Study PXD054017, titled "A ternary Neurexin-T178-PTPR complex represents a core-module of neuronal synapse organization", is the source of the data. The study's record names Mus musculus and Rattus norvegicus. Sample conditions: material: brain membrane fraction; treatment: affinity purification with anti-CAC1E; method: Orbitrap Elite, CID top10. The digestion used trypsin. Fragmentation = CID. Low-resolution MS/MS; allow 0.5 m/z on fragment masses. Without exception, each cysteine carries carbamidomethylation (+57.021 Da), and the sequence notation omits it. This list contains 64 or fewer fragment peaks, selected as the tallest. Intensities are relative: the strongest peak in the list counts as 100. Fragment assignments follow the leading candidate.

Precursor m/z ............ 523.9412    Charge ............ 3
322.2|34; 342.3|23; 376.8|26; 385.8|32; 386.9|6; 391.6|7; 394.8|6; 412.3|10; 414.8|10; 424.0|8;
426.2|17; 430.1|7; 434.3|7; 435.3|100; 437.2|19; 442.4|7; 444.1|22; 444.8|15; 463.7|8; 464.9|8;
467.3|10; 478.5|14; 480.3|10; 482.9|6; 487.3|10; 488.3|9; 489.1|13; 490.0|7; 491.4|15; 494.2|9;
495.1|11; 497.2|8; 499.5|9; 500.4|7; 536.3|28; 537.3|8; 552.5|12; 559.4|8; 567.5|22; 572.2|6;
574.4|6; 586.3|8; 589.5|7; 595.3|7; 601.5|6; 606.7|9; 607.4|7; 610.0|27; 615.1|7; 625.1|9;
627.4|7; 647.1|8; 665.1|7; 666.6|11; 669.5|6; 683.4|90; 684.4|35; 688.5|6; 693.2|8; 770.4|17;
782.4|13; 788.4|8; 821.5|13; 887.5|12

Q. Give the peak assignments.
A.
| m/z | ion |
|---|---|
| 322.2 | y2 +FR |
| 437.2 | y3 +D |
| 536.3 | y4 +V |
| 683.4 | y5 +F |
| 342.3 | y5(2+) |
| 782.4 | y6 +V |
| 442.4 | y7(2+) +T |
| 586.3 | b6 |
| 788.4 | b8 +TT |
| 394.8 | b8(2+) |
| 887.5 | b9 +V |
| 567.5 | b11(2+) +FV |
| 625.1 | b12(2+) +D |
| 770.4 | b8-H2O |
| 385.8 | b8-H2O(2+) |
| 435.3 | b9-H2O(2+) |
| 537.3 | y4 M+1 |
| 684.4 | y5 M+1 |

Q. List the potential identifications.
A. RGGDLSTTVFVDFR
Confidence: 99%
Next best: nothing close

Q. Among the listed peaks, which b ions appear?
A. b6, b8, b9, b11 and b12.

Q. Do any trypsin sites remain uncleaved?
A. 1 found, after R1.

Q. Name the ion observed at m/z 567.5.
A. The signal at m/z 567.5 is annotated b11(2+): the first 11 residues (RGGDLSTTVFV), charge 2+.

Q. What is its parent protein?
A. Sodium/calcium exchanger 1 (Slc8a1, P70414, Mus musculus), residues 429 to 442; number of other genes with the same peptide: 1.